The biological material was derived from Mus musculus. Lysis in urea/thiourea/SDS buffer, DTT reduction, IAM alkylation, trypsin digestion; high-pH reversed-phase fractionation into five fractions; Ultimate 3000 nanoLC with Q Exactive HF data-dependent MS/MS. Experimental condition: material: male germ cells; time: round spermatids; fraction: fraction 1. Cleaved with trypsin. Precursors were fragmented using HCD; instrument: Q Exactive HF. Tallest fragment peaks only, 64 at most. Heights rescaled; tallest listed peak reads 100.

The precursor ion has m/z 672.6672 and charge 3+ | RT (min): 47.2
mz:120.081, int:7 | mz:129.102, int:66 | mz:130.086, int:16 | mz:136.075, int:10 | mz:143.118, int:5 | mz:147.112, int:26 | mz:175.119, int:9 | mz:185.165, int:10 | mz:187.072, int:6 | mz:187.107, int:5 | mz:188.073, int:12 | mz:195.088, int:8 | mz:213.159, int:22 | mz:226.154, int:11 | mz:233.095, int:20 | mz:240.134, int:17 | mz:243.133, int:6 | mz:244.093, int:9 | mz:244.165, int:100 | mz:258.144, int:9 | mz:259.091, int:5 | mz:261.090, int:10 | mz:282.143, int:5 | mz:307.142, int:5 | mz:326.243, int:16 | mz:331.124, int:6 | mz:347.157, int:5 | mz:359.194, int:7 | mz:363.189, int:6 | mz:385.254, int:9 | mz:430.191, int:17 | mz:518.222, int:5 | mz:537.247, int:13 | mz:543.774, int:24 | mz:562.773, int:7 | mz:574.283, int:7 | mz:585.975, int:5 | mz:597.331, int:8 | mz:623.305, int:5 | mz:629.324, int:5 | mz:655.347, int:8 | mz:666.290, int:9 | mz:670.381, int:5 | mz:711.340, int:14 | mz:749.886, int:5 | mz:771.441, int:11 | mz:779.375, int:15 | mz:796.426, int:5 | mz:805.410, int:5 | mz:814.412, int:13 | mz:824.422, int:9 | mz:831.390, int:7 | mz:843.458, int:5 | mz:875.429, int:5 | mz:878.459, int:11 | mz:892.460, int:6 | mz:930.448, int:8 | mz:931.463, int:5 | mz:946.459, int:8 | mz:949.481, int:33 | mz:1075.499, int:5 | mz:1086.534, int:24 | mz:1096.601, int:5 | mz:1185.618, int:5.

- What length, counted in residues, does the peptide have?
  18 residues.

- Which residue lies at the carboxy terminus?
  Lysine [K].

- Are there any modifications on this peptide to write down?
  None.

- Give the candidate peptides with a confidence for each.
  MEKEELAVHGLLESSSEK
Match confidence: near certain
Lower-ranked matches: -

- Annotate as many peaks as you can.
  y1-H2O 129.102, y1-NH3 130.086, y1 147.112, a2 233.095, y2-H2O 258.144, b2 261.090, y3 363.189, b4 518.222, y5 537.247, y10(2+) 543.774, b10(2+) 562.773, y16(3+) 585.975, y6 666.290, y14(2+) 749.886, y7 779.375, y15-H2O(2+) 805.410, y15(2+) 814.412, b7 831.390, y8-NH3 875.429, y16(2+) 878.459, y8 892.460, b8 930.448, y9-H2O 931.463, y9 949.481, y10 1086.534, y11 1185.618